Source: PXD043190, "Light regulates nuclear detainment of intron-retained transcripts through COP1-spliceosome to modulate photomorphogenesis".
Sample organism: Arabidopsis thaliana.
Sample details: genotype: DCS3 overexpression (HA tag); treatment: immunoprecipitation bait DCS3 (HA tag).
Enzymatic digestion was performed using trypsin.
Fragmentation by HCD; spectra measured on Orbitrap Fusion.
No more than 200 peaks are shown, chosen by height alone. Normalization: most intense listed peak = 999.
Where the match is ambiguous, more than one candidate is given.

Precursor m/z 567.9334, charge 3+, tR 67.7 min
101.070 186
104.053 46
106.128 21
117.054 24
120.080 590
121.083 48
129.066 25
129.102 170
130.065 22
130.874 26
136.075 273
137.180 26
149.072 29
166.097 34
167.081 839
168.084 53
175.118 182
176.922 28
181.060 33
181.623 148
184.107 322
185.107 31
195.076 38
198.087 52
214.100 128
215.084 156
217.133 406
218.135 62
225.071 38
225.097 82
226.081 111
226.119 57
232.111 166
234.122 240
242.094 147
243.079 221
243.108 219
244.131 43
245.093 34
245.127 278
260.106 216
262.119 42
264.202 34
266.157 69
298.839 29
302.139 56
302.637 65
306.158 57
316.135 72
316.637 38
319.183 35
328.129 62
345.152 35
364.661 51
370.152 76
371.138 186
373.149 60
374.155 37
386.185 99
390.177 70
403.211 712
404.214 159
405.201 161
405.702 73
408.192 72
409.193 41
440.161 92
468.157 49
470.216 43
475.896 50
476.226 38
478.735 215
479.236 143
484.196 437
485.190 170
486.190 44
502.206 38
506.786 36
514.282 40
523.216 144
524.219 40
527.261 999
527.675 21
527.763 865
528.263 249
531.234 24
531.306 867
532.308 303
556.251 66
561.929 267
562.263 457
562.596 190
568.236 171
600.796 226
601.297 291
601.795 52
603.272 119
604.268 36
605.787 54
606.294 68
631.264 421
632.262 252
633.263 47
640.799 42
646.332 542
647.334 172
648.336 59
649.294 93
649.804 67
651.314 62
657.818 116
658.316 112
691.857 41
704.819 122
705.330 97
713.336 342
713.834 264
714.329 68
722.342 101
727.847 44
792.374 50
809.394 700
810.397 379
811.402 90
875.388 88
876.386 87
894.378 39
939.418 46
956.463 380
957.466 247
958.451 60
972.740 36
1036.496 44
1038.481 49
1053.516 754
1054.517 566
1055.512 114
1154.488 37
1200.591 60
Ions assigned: 101.07 a1; 104.05 M immonium; 120.08 F immonium; 121.08 F immonium isotope; 136.08 Y immonium; 175.12 y1; 217.13 int. FP-CO; 218.14 int. FP-CO isotope; 232.11 a2; 234.12 int. NF-CO; 242.09 b2-H2O; 243.08 b2-NH3; 243.11 int. QN; 244.13 int. DK; 245.13 int. FP; 260.11 b2; 262.12 int. NF; 266.16 y4 2+; 306.16 y2; 370.15 b3-H2O; 371.14 b3-NH3; 386.19 y3-NH3; 390.18 int. QNF; 403.21 y3; 404.21 y3 isotope; 405.20 y6 2+; 405.70 y6 2+ isotope; 408.19 int. PFY; 409.19 int. PFY isotope; 478.74 y7 2+; 479.24 y7 2+ isotope; 484.20 b4-H2O; 502.21 b4; 514.28 y4-NH3; 523.22 int. PFYD; 524.22 int. PFYD isotope; 527.26 y8 2+; 527.76 y8 2+ isotope; 528.26 y8 2+ 2nd isotope; 531.31 y4; 532.31 y4 isotope; 561.93 precursor-H2O 3+; 562.26 precursor-H2O 3+ isotope; 562.60 precursor-H2O 3+ 2nd isotope; 600.80 y9 2+; 601.30 y9 2+ isotope; 601.80 y9 2+ 2nd isotope; 631.26 b5-H2O; 632.26 b5-H2O isotope; 633.26 b5-H2O 2nd isotope; 646.33 y5; 647.33 y5 isotope; 648.34 y5 2nd isotope; 651.31 int. PFYDK; 657.82 y10 2+; 658.32 y10 2+ isotope; 713.34 y11-NH3 2+; 713.83 y11-NH3 2+ isotope; 714.33 y11-NH3 2+ 2nd isotope; 792.37 y6-NH3; 809.39 y6; 810.40 y6 isotope; 811.40 y6 2nd isotope; 875.39 b7-H2O; 876.39 b7-H2O isotope; 956.46 y7; 957.47 y7 isotope; 1036.50 y8-NH3; 1053.52 y8; 1054.52 y8 isotope; 1055.51 y8 2nd isotope; 1200.59 y9
Hits:
1) QMQNFPFYDKPMR (99%)
Molecular formula: C77H112N20O20S2
Precursor mass error: -1.1 ppm
Intensity explained: 77%
Bond coverage: 11 of 12
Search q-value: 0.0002
Observed mass: 1700.778 Da
Order not fixed by the main ion series: Q1-M2